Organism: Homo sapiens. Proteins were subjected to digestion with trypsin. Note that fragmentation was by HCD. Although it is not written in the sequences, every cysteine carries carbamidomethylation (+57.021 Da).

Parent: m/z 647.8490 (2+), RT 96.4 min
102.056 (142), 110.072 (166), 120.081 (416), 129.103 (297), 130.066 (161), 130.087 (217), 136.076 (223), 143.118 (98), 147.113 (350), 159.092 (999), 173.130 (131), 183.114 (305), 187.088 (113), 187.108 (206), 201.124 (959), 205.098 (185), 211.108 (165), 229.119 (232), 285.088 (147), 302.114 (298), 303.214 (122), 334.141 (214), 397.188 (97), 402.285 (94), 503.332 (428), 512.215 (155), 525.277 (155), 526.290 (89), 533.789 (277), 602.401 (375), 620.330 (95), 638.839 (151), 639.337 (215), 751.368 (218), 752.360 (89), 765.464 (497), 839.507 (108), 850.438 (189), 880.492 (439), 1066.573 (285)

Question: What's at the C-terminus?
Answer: Lysine, written K.

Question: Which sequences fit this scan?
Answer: EVWDYVTVRK
Match confidence: 99%

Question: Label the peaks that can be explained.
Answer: 102.056 [a1], 129.103 [y1-H2O], 130.087 [y1-NH3], 136.076 [immonium Y], 147.113 [y1], 159.092 [immonium W], 201.124 [a2], 211.108 [b2-H2O], 229.119 [b2], 302.114 [internal WD], 303.214 [y2], 397.188 [b3-H2O], 402.285 [y3], 503.332 [y4], 512.215 [b4-H2O], 525.277 [y8-NH3 2+], 533.789 [y8 2+], 602.401 [y5], 638.839 [prec-H2O 2+], 639.337 [prec-NH3 2+], 765.464 [y6], 880.492 [y7], 1066.573 [y8]